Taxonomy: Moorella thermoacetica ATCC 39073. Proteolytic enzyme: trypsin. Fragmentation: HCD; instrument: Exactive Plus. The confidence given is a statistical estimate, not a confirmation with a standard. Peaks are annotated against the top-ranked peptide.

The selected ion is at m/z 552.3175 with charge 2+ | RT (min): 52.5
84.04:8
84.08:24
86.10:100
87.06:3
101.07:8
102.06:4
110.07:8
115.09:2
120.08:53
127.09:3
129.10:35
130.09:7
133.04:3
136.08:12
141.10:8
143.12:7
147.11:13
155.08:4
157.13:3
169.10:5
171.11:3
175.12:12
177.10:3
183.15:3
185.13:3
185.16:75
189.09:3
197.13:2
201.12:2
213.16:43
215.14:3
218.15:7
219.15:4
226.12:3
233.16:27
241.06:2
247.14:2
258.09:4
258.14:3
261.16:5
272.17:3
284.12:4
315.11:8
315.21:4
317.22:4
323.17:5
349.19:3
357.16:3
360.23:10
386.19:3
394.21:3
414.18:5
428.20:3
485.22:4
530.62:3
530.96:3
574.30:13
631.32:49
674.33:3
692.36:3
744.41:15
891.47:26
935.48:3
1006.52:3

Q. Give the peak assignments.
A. {"147.11": "y1 +K", "218.15": "y2 +A", "317.22": "y3 +V", "574.30": "y5 +PC(+57.02)", "631.32": "y6 +G", "744.41": "y7 +I", "891.47": "y8 +F", "213.16": "b2 +LV", "360.23": "b3 +F", "129.10": "y1-H2O", "130.09": "y1-NH3", "201.12": "y2-NH3", "185.16": "a2", "127.09": "int GP-CO", "143.12": "int IG-CO", "155.08": "int GP", "171.11": "int IG", "219.15": "int VF-CO", "233.16": "int FI-CO", "247.14": "int VF", "258.09": "int PC(+57.02)", "261.16": "int FI", "315.11": "int GPC(+57.02)", "357.16": "int PC(+57.02)V", "414.18": "int GPC(+57.02)V", "428.20": "int IGPC(+57.02)", "84.08": "immonium K-NH3", "86.10": "immonium L/I", "120.08": "immonium F", "133.04": "immonium C(cam)"}

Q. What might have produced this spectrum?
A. LVFIGPC(+57.02)VAK
Probability correct: 99%
Alternative assignments: n/a

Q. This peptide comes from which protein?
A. Sigma54 specific transcriptional regulator, Fis family (Moth_1713, Q2RHS4), residues 180 to 189; it is shared, with other genes numbering 2.